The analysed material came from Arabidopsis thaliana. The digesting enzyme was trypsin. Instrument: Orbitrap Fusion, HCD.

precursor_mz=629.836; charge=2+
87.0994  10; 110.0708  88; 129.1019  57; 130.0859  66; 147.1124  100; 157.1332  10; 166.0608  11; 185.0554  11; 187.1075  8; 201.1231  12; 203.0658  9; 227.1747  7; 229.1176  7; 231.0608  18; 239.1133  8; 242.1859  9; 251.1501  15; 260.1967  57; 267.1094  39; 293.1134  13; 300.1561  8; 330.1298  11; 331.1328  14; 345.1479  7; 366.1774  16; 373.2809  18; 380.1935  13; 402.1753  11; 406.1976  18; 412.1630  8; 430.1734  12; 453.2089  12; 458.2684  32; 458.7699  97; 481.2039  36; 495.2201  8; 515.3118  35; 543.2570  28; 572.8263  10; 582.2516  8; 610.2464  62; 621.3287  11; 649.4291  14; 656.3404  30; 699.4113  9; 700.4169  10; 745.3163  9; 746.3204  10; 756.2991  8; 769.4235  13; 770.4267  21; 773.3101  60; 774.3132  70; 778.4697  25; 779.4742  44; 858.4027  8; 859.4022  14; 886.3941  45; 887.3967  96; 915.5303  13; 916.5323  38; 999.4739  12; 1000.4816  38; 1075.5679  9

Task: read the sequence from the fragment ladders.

With a charge of 2+, the precursor at m/z 629.836 amounts to 1257.657 Da as a neutral molecule.

In the y series, reading runs from the C-terminus and begins at water plus a proton (19.018):
y1 147.1124: +128.0946 = K
y2 260.1967: +113.0843 = L/I
y3 373.2809: +113.0842 = L/I
y5 649.4291: +276.1482 = a gap, perhaps L/I + Y
y6 778.4697: +129.0406 = E
y7 915.5303: +137.0606 = H
What remains between the final y ion and the whole peptide (MH+)? 343.13 = a gap, not read here

The b series is read from the N-terminus and starts from a proton (1.007):
b2 231.0608: +230.0535 = possibly D + D
b4 481.2039: +250.1431 = a gap, perhaps H + L/I
b5 610.2464: +129.0425 = E
b6 773.3101: +163.0637 = Y
b7 886.3941: +113.0840 = L/I
b8 999.4739: +113.0798 = L/I
MH+ less water exceeds the last b ion by 241.18, corresponding to a gap, perhaps K + L/I

From b 231.0608, y 915.5303 and the neutral mass: 113.08 = L/I

Reading, N- to C-terminus: {230.0535}LHEYLLLK (unresolved stretches are given as masses). Mass does not tell L from I, so L stands for either.

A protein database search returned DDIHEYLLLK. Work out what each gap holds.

The gap of 230.0535 is DD, calculated 230.054.
The peptide's calculated mass is 1257.661 Da.

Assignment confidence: 0.99
Fragment assignments: 110.07 H immonium, 129.10 y1-H2O, 130.09 y1-NH3, 147.11 y1, 201.12 int DI-CO, 203.07 a2, 227.17 int LL, 229.12 int DI, 231.06 b2, 239.11 int HE-CO, 242.19 y2-H2O, 251.15 int IH, 260.20 y2, 267.11 int HE, 293.11 int EY, 366.18 int DIH, 373.28 y3, 380.19 int IHE, 406.20 int EYL, 412.16 int HEY-H2O, 430.17 int HEY, 453.21 a4, 458.27 y7^2, 481.20 b4, 495.22 int DIHE, 543.26 int IHEY, 582.25 a5, 610.25 b5, 621.33 precursor-NH3^2, 649.43 y5, 745.32 a6, 773.31 b6, 778.47 y6, 858.40 a7, 886.39 b7, 915.53 y7, 999.47 b8